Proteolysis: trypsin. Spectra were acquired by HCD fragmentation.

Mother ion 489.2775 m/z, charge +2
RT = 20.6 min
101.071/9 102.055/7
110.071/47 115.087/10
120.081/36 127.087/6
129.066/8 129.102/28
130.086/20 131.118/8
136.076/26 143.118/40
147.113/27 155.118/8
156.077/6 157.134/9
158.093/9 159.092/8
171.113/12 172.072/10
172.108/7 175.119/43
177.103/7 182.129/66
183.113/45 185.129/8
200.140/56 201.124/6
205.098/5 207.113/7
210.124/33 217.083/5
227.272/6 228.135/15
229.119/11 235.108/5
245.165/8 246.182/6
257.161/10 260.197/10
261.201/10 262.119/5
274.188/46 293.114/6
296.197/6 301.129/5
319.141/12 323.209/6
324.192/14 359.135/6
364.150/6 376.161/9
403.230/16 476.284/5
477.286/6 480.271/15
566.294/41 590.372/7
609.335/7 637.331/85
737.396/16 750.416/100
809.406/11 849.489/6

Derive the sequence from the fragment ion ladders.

Precursor m/z 489.2775, charge 2+, neutral mass 976.540 Da.

y series, read from the C-terminus, beginning at water plus a proton (19.018):
y1 175.119: +156.101 = R
y2 274.188: +99.069 = V
y3 403.230: +129.042 = E
y4 566.294: +163.064 = Y
y5 637.331: +71.037 = A
y6 750.416: +113.085 = L/I
y7 849.489: +99.073 = V
MH+ minus the last y ion: 128.06 = Q

Matched peptide: QVIAYEVR. Calculated mass: 976.534 Da. Telling L from I takes more than these masses.

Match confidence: 99%
Peak labels: 175.12 is y(1) +R | 274.19 is y(2) +V | 403.23 is y(3) +E | 566.29 is y(4) +Y | 637.33 is y(5) +A | 750.42 is y(6) +I | 849.49 is y(7) +V | 228.14 is b(2) +QV | 158.09 is y(1)-NH3 | 257.16 is y(2)-NH3 | 210.12 is b(2)-H2O | 323.21 is b(3)-H2O | 324.19 is b(3)-NH3 | 101.07 is a(1) | 200.14 is a(2) | 480.27 is precursor-H2O^2+ | 157.13 is internal-IA-CO | 185.13 is internal-IA | 201.12 is internal-EV-CO | 207.11 is internal-AY-CO | 229.12 is internal-EV | 235.11 is internal-AY | 293.11 is internal-YE | 364.15 is internal-AYE | 102.06 is imm E | 136.08 is imm Y